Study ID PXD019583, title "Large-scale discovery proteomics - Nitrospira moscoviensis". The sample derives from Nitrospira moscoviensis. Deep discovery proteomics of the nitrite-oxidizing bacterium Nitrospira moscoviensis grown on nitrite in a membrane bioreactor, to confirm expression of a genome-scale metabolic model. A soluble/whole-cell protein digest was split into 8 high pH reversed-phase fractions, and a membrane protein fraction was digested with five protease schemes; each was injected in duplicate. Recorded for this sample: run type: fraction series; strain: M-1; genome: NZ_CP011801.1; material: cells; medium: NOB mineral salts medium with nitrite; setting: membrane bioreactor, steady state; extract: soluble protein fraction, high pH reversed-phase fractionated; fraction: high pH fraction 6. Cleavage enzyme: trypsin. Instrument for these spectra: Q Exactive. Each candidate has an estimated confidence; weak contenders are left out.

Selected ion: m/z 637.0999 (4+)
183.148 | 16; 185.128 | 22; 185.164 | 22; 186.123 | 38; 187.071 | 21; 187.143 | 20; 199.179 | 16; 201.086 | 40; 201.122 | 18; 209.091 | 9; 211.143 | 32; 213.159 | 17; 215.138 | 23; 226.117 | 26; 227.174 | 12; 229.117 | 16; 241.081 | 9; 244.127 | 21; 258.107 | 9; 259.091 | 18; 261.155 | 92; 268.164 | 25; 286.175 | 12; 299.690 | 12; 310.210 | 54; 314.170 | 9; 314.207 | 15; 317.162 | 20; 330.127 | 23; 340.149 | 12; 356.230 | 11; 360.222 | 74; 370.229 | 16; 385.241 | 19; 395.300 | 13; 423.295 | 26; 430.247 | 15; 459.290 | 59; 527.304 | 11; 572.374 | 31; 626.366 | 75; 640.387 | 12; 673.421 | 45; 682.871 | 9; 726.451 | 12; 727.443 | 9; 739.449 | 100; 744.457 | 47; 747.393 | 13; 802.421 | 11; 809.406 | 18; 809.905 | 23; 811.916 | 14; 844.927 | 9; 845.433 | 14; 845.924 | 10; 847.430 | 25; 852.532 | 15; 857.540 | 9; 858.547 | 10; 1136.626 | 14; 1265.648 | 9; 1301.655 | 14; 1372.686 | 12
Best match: MGKPLVIIAEEVEGEALATLVVNK + a sodium ion in place of a proton (+21.982 Da) (site open) (very likely)
Species: Nitrospira moscoviensis
Measured neutral mass: 2544.370 Da
Explained peaks: {"183.148": "internal PL-CO", "185.128": "internal IA", "185.164": "internal LV-CO", "186.123": "internal GK", "187.071": "internal EG", "187.143": "internal TL-CO", "199.179": "internal II-CO", "201.086": "internal AE", "201.122": "internal EV-CO", "211.143": "internal PL", "213.159": "internal LV", "215.138": "internal TL", "227.174": "internal II", "229.117": "internal EV", "241.081": "internal EE-H2O", "244.127": "y(2)-NH3+", "259.091": "internal EE", "261.155": "y(2)+", "268.164": "internal LAT-H2O", "286.175": "internal LAT", "310.210": "internal PLV", "314.170": "internal IAE", "314.207": "internal TLV", "317.162": "b(3)+", "330.127": "internal AEE", "360.222": "y(3)+", "370.229": "b(7)++", "385.241": "internal ATLV", "423.295": "internal PLVI", "459.290": "y(4)+", "572.374": "y(5)+", "626.366": "b(6)+", "673.421": "y(6)+", "682.871": "y(13)++", "726.451": "y(7)-H2O+", "739.449": "b(7)+", "744.457": "y(7)+", "747.393": "y(14)++", "809.406": "b(15)++", "809.905": "b(15)++ M+1", "811.916": "y(15)++", "844.927": "b(16)++", "845.433": "b(16)++ M+1", "847.430": "y(16)++", "852.532": "b(8)+", "857.540": "y(8)+", "858.547": "y(8)+ M+1", "1136.626": "y(11)+"}